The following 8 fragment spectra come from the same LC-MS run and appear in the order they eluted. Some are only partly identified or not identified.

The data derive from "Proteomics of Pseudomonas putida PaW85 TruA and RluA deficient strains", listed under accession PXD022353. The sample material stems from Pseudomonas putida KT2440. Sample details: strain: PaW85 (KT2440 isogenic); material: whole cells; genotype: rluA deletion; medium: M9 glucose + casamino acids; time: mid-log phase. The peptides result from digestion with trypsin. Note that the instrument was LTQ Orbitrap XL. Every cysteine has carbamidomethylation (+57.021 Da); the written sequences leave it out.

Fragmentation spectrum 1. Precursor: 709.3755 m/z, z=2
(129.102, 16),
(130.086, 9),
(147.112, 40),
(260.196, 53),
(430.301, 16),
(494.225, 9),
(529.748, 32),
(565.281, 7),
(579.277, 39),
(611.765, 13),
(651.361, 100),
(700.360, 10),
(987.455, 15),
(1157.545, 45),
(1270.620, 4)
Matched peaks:
147.112	y1
260.196	y2
430.301	y4
651.361	y12 2+
987.455	b9
494.225	b9 2+
529.748	b10 2+
1157.545	b11
579.277	b11 2+
1270.620	b12
129.102	y1-H2O
130.086	y1-NH3
700.360	prec-NH3 2+
Assignment: DKRGETANDAVIK as its M+1 isotope
Reliability: 0.90
Close rivals: none close

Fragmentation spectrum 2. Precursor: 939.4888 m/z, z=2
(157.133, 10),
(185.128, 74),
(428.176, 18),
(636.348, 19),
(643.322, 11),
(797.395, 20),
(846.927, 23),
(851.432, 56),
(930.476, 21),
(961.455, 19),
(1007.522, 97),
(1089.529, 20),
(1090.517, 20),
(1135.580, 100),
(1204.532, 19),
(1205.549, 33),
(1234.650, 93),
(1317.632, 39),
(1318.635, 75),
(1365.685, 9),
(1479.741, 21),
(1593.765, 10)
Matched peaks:
636.348	y5
851.432	y7
1007.522	y9
1135.580	y10
1234.650	y11
1365.685	y12
1479.741	y13
1593.765	y14
797.395	y14 2+
846.927	y15 2+
185.128	b2
643.322	b6
157.133	a2
930.476	prec-NH3 2+
Assignment: ALVNNMVQGVSQGFERK as its M+1 isotope
Reliability: 0.99
Close rivals: none close

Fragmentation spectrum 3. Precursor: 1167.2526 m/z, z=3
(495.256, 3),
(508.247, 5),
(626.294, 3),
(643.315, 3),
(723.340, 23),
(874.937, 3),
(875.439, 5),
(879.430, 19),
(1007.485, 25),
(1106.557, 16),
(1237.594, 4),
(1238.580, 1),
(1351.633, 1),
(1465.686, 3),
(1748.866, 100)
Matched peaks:
875.439	b16 2+
Assignment: THGIDLELMGALTPNWQVGAGYTYSQTKYRK as its M+1 isotope
Reliability: 0.40
Close rivals: none close

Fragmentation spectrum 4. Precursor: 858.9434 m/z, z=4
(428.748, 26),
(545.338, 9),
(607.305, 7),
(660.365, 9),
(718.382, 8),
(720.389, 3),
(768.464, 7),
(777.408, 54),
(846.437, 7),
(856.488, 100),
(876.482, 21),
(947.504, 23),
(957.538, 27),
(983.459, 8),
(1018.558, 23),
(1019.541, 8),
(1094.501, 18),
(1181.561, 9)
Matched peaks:
545.338	y5
660.365	y6
856.488	y8
428.748	y8 2+
957.538	y9
1094.501	b10
1181.561	b23 2+
1019.541	y20-H2O 2+
Assignment: GAFDPHNQLNPGKICTPLGSAEGLTPVDGVTLR as its M+1 isotope
Reliability: 0.60
Close rivals: none close

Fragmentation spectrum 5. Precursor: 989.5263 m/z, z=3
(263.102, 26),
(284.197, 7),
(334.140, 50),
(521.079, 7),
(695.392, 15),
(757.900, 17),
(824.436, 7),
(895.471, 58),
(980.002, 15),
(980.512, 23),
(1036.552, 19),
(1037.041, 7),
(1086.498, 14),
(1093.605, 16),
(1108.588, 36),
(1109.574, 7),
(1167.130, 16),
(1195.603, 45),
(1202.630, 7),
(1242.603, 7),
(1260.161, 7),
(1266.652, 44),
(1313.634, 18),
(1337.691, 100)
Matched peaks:
695.392	y7
824.436	y8
895.471	y9
1108.588	y12
1195.603	y13
1266.652	y14
1337.691	y15
980.002	y20 2+
1036.552	y21 2+
284.197	b3
757.900	b13 2+
334.140	internal DAF
980.512	y20 2+ 13C
Assignment: IGLYDAFLIKENHIAASGGVAEAVAAAHR as its M+2 isotope
Reliability: 0.85
Close rivals: none close

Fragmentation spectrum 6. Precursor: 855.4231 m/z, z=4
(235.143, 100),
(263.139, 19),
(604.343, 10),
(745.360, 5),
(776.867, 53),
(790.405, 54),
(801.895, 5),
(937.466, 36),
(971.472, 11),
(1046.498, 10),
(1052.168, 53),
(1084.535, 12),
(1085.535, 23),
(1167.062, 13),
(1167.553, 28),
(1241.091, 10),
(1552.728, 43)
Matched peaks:
604.343	y5
790.405	y7
937.466	y8
1084.535	y9
1552.728	y13
776.867	y13 2+
1052.168	y26 3+
263.139	b2
1167.062	b19 2+
235.143	a2
1085.535	y9 13C
Assignment: YVNEVAYREFITEHLPQNEFFGESVRDK as its M+2 isotope
Reliability: 0.55
Close rivals: none close

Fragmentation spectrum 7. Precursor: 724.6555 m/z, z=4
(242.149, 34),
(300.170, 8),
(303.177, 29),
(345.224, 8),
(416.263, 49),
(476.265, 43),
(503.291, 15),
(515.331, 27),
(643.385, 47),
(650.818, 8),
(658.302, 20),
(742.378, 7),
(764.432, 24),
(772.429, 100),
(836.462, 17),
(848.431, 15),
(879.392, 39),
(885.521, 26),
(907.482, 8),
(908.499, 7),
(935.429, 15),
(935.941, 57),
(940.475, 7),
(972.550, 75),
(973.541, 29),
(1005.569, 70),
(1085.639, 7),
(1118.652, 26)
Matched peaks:
908.499	y18 2+
Assignment: GDDLILRVPVGTTVIDAGTQEVIGDLVK as its M+2 isotope
Reliability: 0.30
Close rivals: VKVLDACLQPVPGAARGELYIAGVGLAR as its M+2 isotope, probability 0.20

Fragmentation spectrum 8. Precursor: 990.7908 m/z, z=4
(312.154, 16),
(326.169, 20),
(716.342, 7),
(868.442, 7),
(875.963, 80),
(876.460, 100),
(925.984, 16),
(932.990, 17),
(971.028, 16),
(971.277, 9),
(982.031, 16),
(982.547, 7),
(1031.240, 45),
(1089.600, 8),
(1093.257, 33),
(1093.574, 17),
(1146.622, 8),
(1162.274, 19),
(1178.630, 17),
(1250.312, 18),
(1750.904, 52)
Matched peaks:
1089.600	y9
1146.622	y10
1750.904	y15
875.963	y15 2+
982.031	y17 2+
1178.630	y32 3+
326.169	b3
868.442	b9
932.990	b18-H2O 2+
312.154	internal PDV
876.460	y15 2+ 13C
Assignment: LPDVSAVADFREPIVTATILVPQEHLGNVITLCIEK as its M+2 isotope
Reliability: 0.60
Close rivals: none close